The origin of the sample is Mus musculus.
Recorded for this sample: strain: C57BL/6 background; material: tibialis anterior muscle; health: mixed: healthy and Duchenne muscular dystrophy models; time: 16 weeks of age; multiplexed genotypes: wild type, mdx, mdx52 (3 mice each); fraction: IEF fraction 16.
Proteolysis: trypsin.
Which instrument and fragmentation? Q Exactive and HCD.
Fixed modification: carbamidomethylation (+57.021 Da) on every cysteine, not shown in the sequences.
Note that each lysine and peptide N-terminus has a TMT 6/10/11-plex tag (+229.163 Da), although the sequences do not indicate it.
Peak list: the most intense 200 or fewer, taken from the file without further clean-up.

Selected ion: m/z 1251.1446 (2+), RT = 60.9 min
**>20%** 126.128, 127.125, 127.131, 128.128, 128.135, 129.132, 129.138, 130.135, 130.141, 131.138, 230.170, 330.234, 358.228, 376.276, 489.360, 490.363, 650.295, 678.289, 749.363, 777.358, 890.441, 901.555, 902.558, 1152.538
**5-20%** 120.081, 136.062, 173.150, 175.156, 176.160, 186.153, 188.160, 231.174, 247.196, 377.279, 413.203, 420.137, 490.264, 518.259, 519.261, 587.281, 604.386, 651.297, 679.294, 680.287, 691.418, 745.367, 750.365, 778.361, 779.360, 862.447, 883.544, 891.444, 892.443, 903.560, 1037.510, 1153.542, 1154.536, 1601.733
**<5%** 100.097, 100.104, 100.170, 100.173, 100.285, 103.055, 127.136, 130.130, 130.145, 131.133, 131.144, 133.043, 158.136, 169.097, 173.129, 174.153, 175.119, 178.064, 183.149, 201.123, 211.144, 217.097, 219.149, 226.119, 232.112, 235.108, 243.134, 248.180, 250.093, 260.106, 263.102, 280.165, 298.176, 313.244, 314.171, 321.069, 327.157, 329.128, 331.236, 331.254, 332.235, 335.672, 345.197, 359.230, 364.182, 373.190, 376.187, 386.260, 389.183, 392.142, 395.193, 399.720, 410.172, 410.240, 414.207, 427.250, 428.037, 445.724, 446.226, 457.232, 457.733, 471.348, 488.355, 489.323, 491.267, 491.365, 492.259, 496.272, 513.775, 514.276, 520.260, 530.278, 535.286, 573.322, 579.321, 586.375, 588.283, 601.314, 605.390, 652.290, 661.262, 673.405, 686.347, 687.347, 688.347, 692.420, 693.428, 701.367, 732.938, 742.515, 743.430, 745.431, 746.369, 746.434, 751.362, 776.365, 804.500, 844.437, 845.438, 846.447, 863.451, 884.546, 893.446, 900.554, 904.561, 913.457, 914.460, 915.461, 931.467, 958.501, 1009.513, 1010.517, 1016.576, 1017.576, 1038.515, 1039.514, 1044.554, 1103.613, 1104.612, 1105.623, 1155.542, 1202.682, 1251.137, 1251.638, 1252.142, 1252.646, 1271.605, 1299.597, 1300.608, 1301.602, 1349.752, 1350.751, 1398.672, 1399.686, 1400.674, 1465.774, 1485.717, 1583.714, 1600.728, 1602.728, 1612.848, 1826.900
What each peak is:
376.276 y1 +K
489.360 y2 +L
604.386 y3 +D
691.418 y4 +S
804.500 y5 +L
901.555 y6 +P
1016.576 y7 +D
1103.613 y8 +S
1202.682 y9 +V
1349.752 y10 +F
358.228 b1 +Q
518.259 b2 +C
678.289 b3 +C
777.358 b4 +V
890.441 b5 +L
1037.510 b6 +F
1152.538 b7 +D
1299.597 b8 +F
1398.672 b9 +V
1485.717 b10 +S
1600.728 b11 +D
471.348 y2-H2O
586.375 y3-H2O
673.405 y4-H2O
883.544 y6-H2O
661.262 b3-NH3
1583.714 b11-NH3
330.234 a1
490.264 a2
650.295 a3
749.363 a4
862.447 a5
1009.513 a6
1271.605 a8
1251.137 prec++
173.129 LS-CO internal
183.149 PL-CO internal
201.123 LS internal
211.144 PL internal
232.112 CV-CO internal
235.108 FD-CO internal
260.106 CV internal
263.102 FD internal
280.165 PLS-H2O internal
298.176 PLS internal
321.069 CC internal
373.190 CVL internal
376.187 LFD internal
410.172 FDF internal
413.203 SDPL internal
420.137 CCV internal
520.260 CVLF internal
120.081 imm. F
133.043 imm. C(cam)
230.170 whole tag
126.128 reporter
127.125 reporter
127.131 reporter
127.136 reporter
128.128 reporter
128.135 reporter
129.132 reporter
129.138 reporter
130.130 reporter
130.135 reporter
130.141 reporter
130.145 reporter
131.133 reporter
131.138 reporter
131.144 reporter
231.174 whole tag isotope
331.236 a1 isotope
359.230 b1 isotope
377.279 y1 isotope
414.207 SDPL internal isotope
490.363 y2 isotope
491.267 a2 isotope
491.365 y2 2nd isotope
519.261 b2 isotope
605.390 y3 isotope
651.297 a3 isotope
679.294 b3 isotope
692.420 y4 isotope
693.428 y4 2nd isotope
750.365 a4 isotope
751.362 a4 2nd isotope
778.361 b4 isotope
779.360 b4 2nd isotope
863.451 a5 isotope
884.546 y6-H2O isotope
891.444 b5 isotope
892.443 b5 2nd isotope
893.446 b5 3rd isotope
902.558 y6 isotope
903.560 y6 2nd isotope
904.561 y6 3rd isotope
1010.517 a6 isotope
1017.576 y7 isotope
1038.515 b6 isotope
1039.514 b6 2nd isotope
1104.612 y8 isotope
1105.623 y8 2nd isotope
1153.542 b7 isotope
1154.536 b7 2nd isotope
1155.542 b7 3rd isotope
1251.638 prec++ isotope
1300.608 b8 isotope
1301.602 b8 2nd isotope
1350.751 y10 isotope
1399.686 b9 isotope
1601.733 b11 isotope
1602.728 b11 2nd isotope
Ranked matches:
- QCCVLFDFVSDPLSDLK [almost certain, 99%]
Modified residues: only the fixed ones | Intensity explained: 85% | Bond coverage: 16 of 16 | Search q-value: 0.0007 | Neutral mass: 2500.275 Da | Stretches of unproven order: none